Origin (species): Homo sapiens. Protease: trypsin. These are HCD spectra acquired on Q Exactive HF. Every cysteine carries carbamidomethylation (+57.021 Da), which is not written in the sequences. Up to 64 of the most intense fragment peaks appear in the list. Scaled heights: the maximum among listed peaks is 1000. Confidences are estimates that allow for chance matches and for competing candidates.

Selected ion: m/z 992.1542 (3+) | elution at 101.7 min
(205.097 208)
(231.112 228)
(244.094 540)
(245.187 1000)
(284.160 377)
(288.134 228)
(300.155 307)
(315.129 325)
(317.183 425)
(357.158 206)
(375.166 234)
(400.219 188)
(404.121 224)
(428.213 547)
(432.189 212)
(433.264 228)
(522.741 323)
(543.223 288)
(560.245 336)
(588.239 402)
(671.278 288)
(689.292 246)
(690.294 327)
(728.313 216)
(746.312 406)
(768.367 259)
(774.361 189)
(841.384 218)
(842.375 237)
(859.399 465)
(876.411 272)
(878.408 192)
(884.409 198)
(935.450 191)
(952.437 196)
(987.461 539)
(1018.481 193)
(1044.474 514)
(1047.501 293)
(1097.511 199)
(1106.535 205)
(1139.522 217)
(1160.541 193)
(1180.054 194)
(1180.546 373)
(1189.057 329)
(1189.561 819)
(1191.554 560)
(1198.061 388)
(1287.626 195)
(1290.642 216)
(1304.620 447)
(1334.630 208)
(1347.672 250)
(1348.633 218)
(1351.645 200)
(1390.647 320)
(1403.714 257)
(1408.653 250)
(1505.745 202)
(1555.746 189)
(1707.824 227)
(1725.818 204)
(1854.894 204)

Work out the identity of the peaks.
205.097 → int(GF)
244.094 → int(DQ)
245.187 → y2
300.155 → b3
315.129 → int(ADQ)
400.219 → a4
404.121 → int(DQC)
428.213 → b4
432.189 → int(CTGL)
433.264 → y4
588.239 → b5
671.278 → b6-H2O
689.292 → b6
728.313 → b7-H2O
746.312 → b7
841.384 → b8-H2O
842.375 → b8-NH3
859.399 → b8
987.461 → b9
1018.481 → b19++
1044.474 → b10
1097.511 → b21++
1160.541 → b23-H2O++
1189.057 → b24-H2O++
1189.561 → b24-NH3++
1191.554 → b11
1198.061 → b24++
1287.626 → y14
1304.620 → b12
1403.714 → b13

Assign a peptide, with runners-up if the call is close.
LADQCTGLQGFLVFHSFGGGTGSGFTSLL (prob. 0.99)

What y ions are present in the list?
y2, y4 and y14.